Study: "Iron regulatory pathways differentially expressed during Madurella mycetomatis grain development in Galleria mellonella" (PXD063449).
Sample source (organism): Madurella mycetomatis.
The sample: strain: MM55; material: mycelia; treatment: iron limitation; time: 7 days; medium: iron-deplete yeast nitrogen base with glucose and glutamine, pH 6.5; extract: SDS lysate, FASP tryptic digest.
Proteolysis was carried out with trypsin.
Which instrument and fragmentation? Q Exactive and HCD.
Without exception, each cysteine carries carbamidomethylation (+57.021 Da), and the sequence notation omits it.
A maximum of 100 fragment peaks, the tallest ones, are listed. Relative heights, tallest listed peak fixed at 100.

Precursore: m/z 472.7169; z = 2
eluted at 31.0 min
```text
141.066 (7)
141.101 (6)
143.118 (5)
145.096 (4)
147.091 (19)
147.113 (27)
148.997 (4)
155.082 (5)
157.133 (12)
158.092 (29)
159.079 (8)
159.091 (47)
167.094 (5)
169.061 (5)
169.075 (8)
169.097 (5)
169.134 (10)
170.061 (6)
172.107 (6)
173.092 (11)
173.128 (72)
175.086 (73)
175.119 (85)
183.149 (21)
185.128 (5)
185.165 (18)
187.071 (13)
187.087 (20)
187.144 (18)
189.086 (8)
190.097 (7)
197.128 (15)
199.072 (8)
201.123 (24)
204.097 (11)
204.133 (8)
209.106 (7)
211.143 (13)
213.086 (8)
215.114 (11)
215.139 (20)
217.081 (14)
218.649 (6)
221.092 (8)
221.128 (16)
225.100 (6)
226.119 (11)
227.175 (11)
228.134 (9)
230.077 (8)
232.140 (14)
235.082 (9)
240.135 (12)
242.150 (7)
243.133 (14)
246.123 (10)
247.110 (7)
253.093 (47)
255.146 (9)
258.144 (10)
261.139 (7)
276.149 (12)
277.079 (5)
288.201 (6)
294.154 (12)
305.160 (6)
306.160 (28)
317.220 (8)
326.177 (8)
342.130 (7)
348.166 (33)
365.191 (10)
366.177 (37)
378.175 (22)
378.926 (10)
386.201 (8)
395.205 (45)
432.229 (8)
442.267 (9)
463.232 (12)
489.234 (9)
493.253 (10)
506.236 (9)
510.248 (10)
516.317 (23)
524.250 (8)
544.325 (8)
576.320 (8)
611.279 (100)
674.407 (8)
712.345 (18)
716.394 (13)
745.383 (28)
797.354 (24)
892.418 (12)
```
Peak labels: 175.119 y1; 232.140 y2; 395.205 y3; 524.250 y4; 611.279 y5; 797.354 y6; 158.092 y1-NH3; 215.114 y2-NH3; 378.175 y3-NH3; 506.236 y4-H2O; 306.160 a2; 159.091 Imm-W
Putative peptide: FWSEYGR
Probability correct: 99%
Mods: none
Calculated monoisotopic mass: 943.4188 Da
Error: +0.5 ppm
Bonds covered: 6 of 6
Taxon: Madurella mycetomatis
Precursor neutral mass: 943.419 Da
Peptide ends: one end was not made by the enzyme
Residues the ladder does not order: none